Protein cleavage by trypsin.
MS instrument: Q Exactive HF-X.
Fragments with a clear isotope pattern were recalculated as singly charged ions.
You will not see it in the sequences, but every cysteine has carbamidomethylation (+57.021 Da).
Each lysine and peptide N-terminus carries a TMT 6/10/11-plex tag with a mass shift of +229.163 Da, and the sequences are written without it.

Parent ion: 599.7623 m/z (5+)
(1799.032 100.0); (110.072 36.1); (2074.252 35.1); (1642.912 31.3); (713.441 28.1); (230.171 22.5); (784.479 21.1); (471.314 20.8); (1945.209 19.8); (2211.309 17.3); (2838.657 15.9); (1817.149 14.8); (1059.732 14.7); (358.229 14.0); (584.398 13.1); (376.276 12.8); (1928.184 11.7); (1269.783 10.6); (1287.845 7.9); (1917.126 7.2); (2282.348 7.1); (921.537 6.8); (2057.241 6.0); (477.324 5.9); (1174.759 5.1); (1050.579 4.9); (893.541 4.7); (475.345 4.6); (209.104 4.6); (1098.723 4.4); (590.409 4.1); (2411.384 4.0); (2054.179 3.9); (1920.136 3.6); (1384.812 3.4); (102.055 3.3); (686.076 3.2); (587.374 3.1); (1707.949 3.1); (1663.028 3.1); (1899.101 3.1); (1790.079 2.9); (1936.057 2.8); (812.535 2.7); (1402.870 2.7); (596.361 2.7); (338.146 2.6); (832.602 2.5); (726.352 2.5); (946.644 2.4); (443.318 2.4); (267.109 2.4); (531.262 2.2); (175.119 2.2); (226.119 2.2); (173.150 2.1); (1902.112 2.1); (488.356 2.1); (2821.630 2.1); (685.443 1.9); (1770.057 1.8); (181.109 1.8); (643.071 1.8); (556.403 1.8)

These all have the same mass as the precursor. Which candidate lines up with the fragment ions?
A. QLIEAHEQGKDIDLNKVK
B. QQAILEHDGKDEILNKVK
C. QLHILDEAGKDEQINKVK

A, that is, QLIEAHEQGKDIDLNKVK. b and y ions matched to peaks: 23 for A, 7 for B and 8 for C.

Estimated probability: 99%
Interpreted peaks:
imm E: 102.055
imm H: 110.072
int AH-CO: 181.109
int AH: 209.104
intact tag: 230.171
int HE: 267.109
int EAH: 338.146
b1: 358.229
y1: 376.276
a2: 443.318
b2: 471.314
y2: 475.345
a3: 556.403
b3: 584.398
prec-NH3^5: 596.361
a4: 685.443
b4: 713.441
b5: 784.479
y3: 832.602
a6: 893.541
b6: 921.537
y4: 946.644
b7: 1050.579
y5: 1059.732
y6: 1174.759
y7: 1287.845
y8: 1402.870
b11: 1707.949
y10: 1817.149
y11-NH3: 1928.184
b13: 1936.057
y11: 1945.209
y12-NH3: 2057.241
y12: 2074.252
y13: 2211.309
y14: 2282.348
y15: 2411.384